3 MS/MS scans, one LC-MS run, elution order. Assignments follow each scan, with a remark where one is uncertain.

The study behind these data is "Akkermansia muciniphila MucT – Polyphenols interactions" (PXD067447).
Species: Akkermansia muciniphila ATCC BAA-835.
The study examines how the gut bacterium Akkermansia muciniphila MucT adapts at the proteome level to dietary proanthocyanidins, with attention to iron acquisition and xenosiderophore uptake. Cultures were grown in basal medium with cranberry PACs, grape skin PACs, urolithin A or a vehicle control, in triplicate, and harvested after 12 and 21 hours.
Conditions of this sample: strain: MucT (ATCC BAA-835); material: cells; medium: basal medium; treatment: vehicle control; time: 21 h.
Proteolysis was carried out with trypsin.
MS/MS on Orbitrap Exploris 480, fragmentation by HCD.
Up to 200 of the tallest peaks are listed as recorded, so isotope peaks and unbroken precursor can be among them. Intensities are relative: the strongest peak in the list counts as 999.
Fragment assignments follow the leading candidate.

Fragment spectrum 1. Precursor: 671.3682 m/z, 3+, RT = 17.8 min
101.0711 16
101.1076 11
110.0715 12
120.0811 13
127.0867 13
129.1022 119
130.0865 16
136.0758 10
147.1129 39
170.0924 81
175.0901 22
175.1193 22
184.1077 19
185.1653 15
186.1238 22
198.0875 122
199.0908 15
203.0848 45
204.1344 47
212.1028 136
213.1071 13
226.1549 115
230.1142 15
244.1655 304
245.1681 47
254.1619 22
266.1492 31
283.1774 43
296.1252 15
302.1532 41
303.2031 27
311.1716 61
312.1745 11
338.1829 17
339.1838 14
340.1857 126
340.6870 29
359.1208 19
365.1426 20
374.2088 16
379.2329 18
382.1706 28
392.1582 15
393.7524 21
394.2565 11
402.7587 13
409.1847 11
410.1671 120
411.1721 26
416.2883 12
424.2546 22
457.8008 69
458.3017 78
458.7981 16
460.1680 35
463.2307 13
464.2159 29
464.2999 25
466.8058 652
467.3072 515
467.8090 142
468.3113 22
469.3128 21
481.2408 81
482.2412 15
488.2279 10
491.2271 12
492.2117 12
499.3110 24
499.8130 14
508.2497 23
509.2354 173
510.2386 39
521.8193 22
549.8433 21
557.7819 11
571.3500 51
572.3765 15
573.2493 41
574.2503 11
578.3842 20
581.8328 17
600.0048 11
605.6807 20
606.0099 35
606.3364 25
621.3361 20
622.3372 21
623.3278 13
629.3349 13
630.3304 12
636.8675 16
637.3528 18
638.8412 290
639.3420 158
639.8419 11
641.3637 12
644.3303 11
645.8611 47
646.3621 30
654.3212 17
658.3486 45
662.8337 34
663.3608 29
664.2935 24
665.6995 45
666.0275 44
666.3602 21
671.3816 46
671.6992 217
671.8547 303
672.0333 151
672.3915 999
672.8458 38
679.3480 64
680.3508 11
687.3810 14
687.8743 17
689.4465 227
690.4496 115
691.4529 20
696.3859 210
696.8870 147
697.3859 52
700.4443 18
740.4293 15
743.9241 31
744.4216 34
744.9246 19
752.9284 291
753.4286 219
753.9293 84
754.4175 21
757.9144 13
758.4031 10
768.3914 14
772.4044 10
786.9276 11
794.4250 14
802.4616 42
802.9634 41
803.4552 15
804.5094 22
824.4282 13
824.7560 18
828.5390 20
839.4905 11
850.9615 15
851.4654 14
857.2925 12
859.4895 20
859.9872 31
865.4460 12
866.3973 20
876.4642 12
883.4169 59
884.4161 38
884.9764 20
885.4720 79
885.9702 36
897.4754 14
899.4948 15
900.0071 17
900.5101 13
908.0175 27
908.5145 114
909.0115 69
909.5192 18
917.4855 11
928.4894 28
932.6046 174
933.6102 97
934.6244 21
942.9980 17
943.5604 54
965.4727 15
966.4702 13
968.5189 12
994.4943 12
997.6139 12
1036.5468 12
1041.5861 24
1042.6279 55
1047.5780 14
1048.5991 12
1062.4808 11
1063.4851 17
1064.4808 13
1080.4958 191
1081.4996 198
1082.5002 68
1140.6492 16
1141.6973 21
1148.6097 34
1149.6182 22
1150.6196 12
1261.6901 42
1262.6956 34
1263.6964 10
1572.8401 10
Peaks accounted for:
- y1, 147.11
- y2, 244.17
- y8, 932.60
- y8^2, 466.81
- y10^2, 581.83
- y11^2, 645.86
- y12^2, 696.39
- y13^2, 752.93
- y14^2, 802.46
- y15^2, 859.49
- y16^2, 908.02
- b2, 198.09
- b4, 409.18
- b5, 508.25
- b6, 621.34
- b9, 965.47
- b10, 1080.50
- b14^2, 772.40
- b16^2, 884.98
- y1-H2O, 129.10
- y1-NH3, 130.09
- y2-H2O, 226.15
- y11-NH3^2, 637.35
- y12-H2O^2, 687.38
- y12-NH3^2, 687.87
- y13-H2O^2, 743.92
- y13-NH3^2, 744.42
- y16-NH3^2, 899.49
- b4-NH3, 392.16
- b5-NH3, 491.23
- b10-H2O, 1062.48
- b16-NH3^2, 876.46
- a1, 101.07
- a2, 170.09
- precursor-NH3^3, 665.70
- PN-CO internal, 184.11
- PN internal, 212.10
- TQ internal, 230.11
- PR internal, 254.16
- PNV internal, 311.17
- QDD internal, 359.12
- PNVL internal, 424.25
- TQDD internal, 460.17
- PRPL internal, 464.30
- PRPLPK internal, 689.45
- immonium K, 101.11
- b2+i, 199.09
- PN internal+i, 213.11
- y2+i, 245.17
- PNV internal+i, 312.17
- y8^2+i, 467.31
- y8^2+2i, 467.81
- y8^2+3i, 468.31
- y11^2+i, 646.36
- PRPLPK internal+i, 690.45
- PRPLPK internal+2i, 691.45
- y12^2+i, 696.89
- y12^2+2i, 697.39
- y13-NH3^2+i, 744.92
- y13^2+i, 753.43
- y13^2+2i, 753.93
- y14^2+i, 802.96
- y15^2+i, 859.99
- y8+i, 933.61
- b9+i, 966.47
- b10+i, 1081.50
- b10+2i, 1082.50
Suggested sequence: QS[Dehydrated]PNVLTQDDPRPLPKPK
Conf.: 85%
Close rivals: n/a
Theoretical neutral mass: 2011.0851 Da; Protein match: Uncharacterized protein (Amuc_1102, B2UR43); Measured neutral mass: 2011.083 Da

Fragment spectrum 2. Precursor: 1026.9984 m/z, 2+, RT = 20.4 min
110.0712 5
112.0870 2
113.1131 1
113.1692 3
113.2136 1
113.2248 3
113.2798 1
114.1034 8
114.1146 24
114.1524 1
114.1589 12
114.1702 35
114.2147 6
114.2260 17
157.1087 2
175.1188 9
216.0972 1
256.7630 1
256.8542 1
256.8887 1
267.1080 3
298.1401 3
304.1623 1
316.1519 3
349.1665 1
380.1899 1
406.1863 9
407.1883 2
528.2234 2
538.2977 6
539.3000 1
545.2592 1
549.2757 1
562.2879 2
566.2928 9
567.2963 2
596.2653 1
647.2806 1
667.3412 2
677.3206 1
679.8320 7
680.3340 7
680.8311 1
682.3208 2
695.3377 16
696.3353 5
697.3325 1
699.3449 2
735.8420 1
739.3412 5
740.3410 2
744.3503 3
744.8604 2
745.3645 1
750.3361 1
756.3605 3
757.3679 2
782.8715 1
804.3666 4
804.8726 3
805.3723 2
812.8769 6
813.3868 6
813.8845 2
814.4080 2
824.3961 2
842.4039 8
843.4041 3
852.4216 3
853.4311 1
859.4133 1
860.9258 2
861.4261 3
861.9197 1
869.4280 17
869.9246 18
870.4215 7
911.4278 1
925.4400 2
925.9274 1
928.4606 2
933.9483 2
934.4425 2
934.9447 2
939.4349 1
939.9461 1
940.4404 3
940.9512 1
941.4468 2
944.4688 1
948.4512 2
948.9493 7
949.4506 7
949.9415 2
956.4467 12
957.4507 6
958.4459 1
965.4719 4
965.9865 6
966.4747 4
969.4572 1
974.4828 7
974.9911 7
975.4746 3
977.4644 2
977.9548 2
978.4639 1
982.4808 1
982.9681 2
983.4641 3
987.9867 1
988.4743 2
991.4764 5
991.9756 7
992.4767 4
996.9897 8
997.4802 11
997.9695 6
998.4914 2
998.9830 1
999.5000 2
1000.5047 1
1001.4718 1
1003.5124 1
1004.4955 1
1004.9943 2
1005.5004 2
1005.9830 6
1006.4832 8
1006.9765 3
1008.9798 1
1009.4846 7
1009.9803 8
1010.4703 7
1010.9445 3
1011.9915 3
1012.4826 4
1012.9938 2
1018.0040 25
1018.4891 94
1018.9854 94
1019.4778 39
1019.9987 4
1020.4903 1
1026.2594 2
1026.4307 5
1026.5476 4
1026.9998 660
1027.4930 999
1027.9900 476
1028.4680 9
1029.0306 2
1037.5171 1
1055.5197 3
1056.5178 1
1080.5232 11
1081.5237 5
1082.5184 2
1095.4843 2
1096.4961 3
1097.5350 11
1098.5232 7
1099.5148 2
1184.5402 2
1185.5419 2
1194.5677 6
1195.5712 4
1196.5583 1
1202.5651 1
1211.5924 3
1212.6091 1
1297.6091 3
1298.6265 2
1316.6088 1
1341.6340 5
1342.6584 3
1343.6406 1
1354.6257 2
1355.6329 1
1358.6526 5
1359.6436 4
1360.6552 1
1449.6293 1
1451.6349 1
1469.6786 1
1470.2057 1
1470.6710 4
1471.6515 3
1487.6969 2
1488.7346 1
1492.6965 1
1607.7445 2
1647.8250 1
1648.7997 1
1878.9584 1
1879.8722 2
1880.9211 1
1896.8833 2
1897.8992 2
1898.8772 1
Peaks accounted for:
- y1, 175.12
- y2, 349.17
- y3, 406.19
- y4, 562.29
- y5, 699.34
- y6, 756.36
- y9, 1097.54
- y9^2, 549.28
- y10, 1211.59
- y11, 1358.65
- y11^2, 679.83
- y12, 1487.70
- y12^2, 744.35
- y13^2, 812.88
- y14^2, 869.43
- y15^2, 933.95
- y16^2, 977.46
- b3, 316.15
- b5, 566.29
- b6, 695.34
- b7, 842.40
- b8, 956.45
- b10, 1184.54
- b11, 1297.61
- b12, 1354.63
- b14, 1647.83
- b14^2, 824.40
- b16^2, 939.95
- y1-H2O, 157.11
- y4-NH3, 545.26
- y5-NH3, 682.32
- y6-NH3, 739.34
- y7-NH3, 852.42
- y8-NH3, 983.46
- y9-NH3, 1080.52
- y10-NH3, 1194.57
- y11-NH3, 1341.63
- y12-H2O, 1469.68
- y12-NH3, 1470.67
- y12-NH3^2, 735.84
- y13-NH3, 1607.74
- y13-NH3^2, 804.37
- y14-NH3^2, 860.93
- y15-NH3^2, 925.44
- b3-H2O, 298.14
- b6-H2O, 677.32
- b8-NH3, 939.43
- a5, 538.30
- a6, 667.34
- a7, 814.41
- precursor-H2O^2, 1018.00
- precursor-NH3^2, 1018.49
- precursor^2, 1027.00
- HE internal, 267.11
- ELH internal, 380.19
- HEFN internal, 528.22
- immonium H, 110.07
- immonium R-NH3, 112.09
- y3+i, 407.19
- a5+i, 539.30
- b5+i, 567.30
- y11^2+i, 680.33
- y11^2+2i, 680.83
- b6+i, 696.34
- b6+2i, 697.33
- y6-NH3+i, 740.34
- y6+i, 757.37
- y13-NH3^2+i, 804.87
- y13-NH3^2+2i, 805.37
- b7+i, 843.40
- y7-NH3+i, 853.43
- y14-NH3^2+i, 861.43
- y14^2+i, 869.92
- y14^2+2i, 870.42
- y15^2+i, 934.44
- y15^2+2i, 934.94
- b16^2+i, 940.44
- b8+i, 957.45
- b8+2i, 958.45
- precursor-NH3^2+i, 1018.99
- precursor^2+i, 1027.49
- precursor^2+2i, 1027.99
- y9-NH3+i, 1081.52
- y9-NH3+2i, 1082.52
- b10+i, 1185.54
- y10-NH3+i, 1195.57
- b12+i, 1355.63
Suggested sequence: VSELHEFNPMLGHRGC[Propionamide]R
Conf.: 90%
Close rivals: n/a
Theoretical neutral mass: 2051.9782 Da; Protein match: Pyruvate, phosphate dikinase (Amuc_1974, B2UNS1); Measured neutral mass: 2051.982 Da

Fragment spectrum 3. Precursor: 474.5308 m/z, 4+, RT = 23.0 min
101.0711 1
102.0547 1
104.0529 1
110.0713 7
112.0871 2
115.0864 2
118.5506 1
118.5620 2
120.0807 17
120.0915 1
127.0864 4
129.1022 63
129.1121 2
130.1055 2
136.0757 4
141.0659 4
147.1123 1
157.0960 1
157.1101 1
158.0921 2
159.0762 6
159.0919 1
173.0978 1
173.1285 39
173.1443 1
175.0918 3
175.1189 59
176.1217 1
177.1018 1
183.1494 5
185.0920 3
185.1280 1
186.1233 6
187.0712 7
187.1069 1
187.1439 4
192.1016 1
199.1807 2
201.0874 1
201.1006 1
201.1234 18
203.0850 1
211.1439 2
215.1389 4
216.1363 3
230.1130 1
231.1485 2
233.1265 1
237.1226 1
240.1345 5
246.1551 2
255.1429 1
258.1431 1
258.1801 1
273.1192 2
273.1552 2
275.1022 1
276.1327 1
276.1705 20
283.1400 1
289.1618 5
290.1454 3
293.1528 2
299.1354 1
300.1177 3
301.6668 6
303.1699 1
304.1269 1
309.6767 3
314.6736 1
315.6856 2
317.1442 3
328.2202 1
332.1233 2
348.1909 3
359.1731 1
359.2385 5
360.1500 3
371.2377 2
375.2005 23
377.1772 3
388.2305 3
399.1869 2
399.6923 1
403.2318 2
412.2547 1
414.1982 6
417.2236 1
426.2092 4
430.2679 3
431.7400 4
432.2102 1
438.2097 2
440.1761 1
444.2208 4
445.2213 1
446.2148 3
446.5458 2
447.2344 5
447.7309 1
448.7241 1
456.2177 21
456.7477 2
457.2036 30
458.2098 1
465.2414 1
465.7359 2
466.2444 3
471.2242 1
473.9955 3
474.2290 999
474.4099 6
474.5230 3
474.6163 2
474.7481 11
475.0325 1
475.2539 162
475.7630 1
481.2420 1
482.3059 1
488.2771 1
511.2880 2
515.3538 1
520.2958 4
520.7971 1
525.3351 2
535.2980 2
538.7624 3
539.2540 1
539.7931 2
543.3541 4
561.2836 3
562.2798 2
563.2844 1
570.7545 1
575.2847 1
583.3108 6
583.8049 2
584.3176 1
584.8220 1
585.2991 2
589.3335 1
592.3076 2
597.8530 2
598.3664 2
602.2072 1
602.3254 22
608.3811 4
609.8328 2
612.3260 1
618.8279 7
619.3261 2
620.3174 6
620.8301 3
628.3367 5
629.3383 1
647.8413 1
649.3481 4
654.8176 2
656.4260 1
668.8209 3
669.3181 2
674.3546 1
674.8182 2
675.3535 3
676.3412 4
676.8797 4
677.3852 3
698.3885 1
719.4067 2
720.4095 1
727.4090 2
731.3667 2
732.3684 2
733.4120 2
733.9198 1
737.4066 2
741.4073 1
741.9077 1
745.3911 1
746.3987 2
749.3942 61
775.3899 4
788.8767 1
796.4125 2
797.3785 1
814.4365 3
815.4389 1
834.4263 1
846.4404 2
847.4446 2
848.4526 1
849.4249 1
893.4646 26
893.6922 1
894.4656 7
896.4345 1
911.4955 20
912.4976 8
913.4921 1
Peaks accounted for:
- y1, 175.12
- y2, 246.16
- y3, 359.24
- y6, 628.34
- y6^2, 314.67
- y7, 727.41
- y8, 814.44
- y9, 911.50
- y10^2, 520.30
- y13^2, 676.88
- y14^2, 733.41
- b2, 216.14
- b3^2, 159.09
- b4, 430.27
- b5, 543.35
- b6, 656.43
- y1-NH3, 158.09
- y9-H2O, 893.46
- y10-H2O^2, 511.29
- b4-H2O, 412.25
- b5-H2O, 525.34
- a5, 515.35
- immonium E, 102.05
- immonium R-NH3, 112.09
- immonium R, 129.11
- y1+i, 176.12
- y10^2+i, 520.80
- y6+i, 629.34
- y13^2+i, 677.39
- y14^2+i, 733.92
- y8+i, 815.44
- y9-H2O+i, 894.47
- y9+i, 912.50
Suggested sequence: SKTLIIAEKPSVAT[Dehydrated]DLAR
Conf.: 55%
Close rivals: SKTLIIAEKPSVATD[Dehydrated]LAR (prob. 25%); SKTLIIAEKPS[Dehydrated]VATDLAR (prob. 10%)
Protein match: DNA topoisomerase (Amuc_0898, B2UQJ6); Measured neutral mass: 1894.094 Da